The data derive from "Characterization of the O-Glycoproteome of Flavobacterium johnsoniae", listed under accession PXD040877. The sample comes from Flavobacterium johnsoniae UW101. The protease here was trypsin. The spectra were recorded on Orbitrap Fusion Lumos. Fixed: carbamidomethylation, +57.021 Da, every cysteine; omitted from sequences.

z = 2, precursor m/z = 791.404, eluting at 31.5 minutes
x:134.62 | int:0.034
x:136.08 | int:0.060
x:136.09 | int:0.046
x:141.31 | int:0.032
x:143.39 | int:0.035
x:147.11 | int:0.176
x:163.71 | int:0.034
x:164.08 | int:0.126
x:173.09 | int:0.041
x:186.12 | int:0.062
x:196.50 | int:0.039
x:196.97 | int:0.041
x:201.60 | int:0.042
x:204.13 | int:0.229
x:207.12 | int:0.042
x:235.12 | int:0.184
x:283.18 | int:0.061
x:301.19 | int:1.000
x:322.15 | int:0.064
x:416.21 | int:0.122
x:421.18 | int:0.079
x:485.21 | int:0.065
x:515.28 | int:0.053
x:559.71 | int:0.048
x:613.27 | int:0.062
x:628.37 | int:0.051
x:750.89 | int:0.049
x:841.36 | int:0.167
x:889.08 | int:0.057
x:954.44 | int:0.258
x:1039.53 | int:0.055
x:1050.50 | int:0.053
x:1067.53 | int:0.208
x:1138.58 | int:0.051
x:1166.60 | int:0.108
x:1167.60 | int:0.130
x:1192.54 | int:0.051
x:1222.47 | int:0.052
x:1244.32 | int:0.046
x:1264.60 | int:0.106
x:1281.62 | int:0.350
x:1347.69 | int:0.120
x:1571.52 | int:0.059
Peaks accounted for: 136.08 [immonium Y], 136.09 [a1], 147.11 [y1], 164.08 [b1], 186.12 [y2-H2O], 204.13 [y2], 207.12 [a2], 235.12 [b2], 283.18 [y3-H2O], 301.19 [y3], 322.15 [b3], 416.21 [y4], 421.18 [b7++], 485.21 [b4], 515.28 [y5], 613.27 [b5], 628.37 [y6], 841.36 [b7], 954.44 [b8], 1039.53 [a9], 1050.50 [b9-NH3], 1067.53 [b9], 1166.60 [b10], 1167.60 [b10 isotope], 1264.60 [b11-NH3], 1281.62 [b11], 1347.69 [y12]
Leading candidate: [+26.0157]-HASYQNNLLVDPGK (confidence 80%); or anything else (confidence 20%)
Precursor neutral mass: 1580.793 Da